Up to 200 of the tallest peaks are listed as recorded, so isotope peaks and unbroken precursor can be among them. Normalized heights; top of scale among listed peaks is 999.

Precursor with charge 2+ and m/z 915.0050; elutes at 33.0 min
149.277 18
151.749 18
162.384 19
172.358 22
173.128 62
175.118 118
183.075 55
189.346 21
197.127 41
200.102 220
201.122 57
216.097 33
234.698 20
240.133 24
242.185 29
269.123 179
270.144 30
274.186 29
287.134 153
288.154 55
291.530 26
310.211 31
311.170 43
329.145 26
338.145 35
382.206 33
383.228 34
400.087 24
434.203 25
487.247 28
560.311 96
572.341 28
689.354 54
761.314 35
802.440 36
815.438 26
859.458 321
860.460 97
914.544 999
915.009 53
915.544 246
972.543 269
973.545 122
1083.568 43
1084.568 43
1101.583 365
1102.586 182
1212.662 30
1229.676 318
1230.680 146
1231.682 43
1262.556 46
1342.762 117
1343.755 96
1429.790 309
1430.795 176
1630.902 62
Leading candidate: AQSISLKELGIENATVR, 0.99
PTMs: none
Molecular formula: C78H137N23O27
Precursor error: -5.5 ppm
From protein: Phosphoenolpyruvate carboxykinase (ATP) (pckA, A5FK68)
Protein positions: 8-24
Protein's organism: Flavobacterium johnsoniae
Peptide ends: one end was not made by the enzyme
Order taken from the database: A1-Q2, N13-T15
Peak annotations: 1101.58: y10 | 859.46: y8 | 1229.68: y11 | 1429.79: y13 | 972.54: y9 | 200.10: b2 | 1102.59: y10 isotope | 269.12: b3-H2O | 1430.80: y13 isotope | 287.13: b3 | 1230.68: y11 isotope | 973.55: y9 isotope | 175.12: y1 | 1342.76: y12 | 860.46: y8 isotope | 560.31: y5 | 1343.76: y12 isotope | 173.13: int SI-CO | 201.12: int SI | 183.08: b2-NH3 | 288.15: int SIS | 689.35: y6 | 915.01: precursor²⁺ | 1083.57: y10-H2O | 1084.57: y10-H2O isotope | 1231.68: y11 2nd isotope | 802.44: y7 | 216.10: int QS | 382.21: b4-H2O | 270.14: int SIS-H2O | 1212.66: y11-NH3 | 274.19: y2 | 242.19: int LK | 487.25: b5

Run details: Sample origin: Flavobacterium johnsoniae UW101. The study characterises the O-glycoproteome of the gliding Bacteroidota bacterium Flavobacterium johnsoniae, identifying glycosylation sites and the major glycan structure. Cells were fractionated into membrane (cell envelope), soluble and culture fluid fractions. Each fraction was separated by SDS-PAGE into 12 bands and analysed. Recorded for this sample: strain: UW101; material: soluble fraction; extract: SDS-PAGE gel bands, trypsin digest. enzyme=trypsin. Spectra were acquired on Orbitrap Fusion Lumos.